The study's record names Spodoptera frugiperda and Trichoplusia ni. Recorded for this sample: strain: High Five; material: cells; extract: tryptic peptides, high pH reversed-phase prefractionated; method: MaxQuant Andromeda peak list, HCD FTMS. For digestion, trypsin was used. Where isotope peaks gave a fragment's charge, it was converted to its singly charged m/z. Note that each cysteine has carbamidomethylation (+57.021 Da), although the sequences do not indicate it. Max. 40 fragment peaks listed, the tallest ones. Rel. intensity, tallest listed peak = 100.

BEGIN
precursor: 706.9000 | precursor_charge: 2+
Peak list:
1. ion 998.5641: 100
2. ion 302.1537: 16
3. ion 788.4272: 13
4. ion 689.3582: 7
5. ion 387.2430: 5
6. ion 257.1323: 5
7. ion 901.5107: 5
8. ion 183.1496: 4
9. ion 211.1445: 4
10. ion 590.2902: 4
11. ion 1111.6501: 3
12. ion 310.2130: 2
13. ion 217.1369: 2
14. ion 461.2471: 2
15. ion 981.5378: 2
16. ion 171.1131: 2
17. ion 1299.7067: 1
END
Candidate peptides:
* IGMIPIVVEQTGR, 0.50
* LGMIPIVVEQTGR, 0.50
Neutral mass: 1411.785 Da
Labelled peaks (top candidate): y4 461.2471, y5 590.2902, y6 689.3582, y7 788.4272, y8 901.5107, y9 998.5641, y10 1111.6501, y12 1299.7067, b2 171.1131, b3 302.1537, y9-17 981.5378, int IP-28 183.1496, int IP 211.1445, int PIV 310.2130